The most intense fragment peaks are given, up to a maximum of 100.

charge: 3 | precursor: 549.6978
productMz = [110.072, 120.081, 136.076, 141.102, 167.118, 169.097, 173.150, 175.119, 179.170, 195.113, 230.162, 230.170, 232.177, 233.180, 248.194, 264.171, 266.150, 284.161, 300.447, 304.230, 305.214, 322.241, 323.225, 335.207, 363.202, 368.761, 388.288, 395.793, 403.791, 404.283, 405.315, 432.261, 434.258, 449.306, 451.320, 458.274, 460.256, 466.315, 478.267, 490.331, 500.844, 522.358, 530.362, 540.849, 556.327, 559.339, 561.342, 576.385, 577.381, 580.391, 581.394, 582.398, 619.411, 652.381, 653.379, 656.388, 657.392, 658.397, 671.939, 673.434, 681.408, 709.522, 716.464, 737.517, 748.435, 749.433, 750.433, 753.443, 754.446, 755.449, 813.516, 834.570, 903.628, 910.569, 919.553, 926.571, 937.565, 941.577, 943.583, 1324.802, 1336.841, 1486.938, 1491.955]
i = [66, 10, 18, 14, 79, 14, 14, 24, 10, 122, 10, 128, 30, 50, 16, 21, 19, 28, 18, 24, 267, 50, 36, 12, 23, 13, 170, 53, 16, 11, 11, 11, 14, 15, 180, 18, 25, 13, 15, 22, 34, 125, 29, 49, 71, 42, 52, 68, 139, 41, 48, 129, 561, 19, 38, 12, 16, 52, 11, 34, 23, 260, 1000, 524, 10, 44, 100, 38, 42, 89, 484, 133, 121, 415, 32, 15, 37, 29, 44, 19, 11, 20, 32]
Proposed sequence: (tmtpro)-K(tmtpro)PPPPAK(tmtpro)
Posterior probability: 99%
Theoretical neutral mass: 1646.0701 Da | Precursor error: +0.9 ppm | Bonds covered: 6 of 6 | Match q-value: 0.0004 | Protein: CD2-associated protein (CD2AP, Q9Y5K6)
Assigned peaks: PA-CO internal 141.10 | PP-CO internal 167.12 | PA internal 169.10 | PP internal 195.11 | PPA internal 266.15 | whole tag 305.21 | PPPA internal 363.20 | y1 451.32 | PPPPA internal 460.26 | b3++ 466.32 | y2 522.36 | y3 619.41 | a1 709.52 | y4 716.46 | b1 737.52 | y5 813.52 | b2 834.57 | a3 903.63 | y6 910.57

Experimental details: The sample derives from Homo sapiens. Proteolytic enzyme: trypsin. Measurements were performed with Q Exactive HF-X as the instrument. Processing: isotope clusters collapsed and converted to charge 1; other peaks left as measured.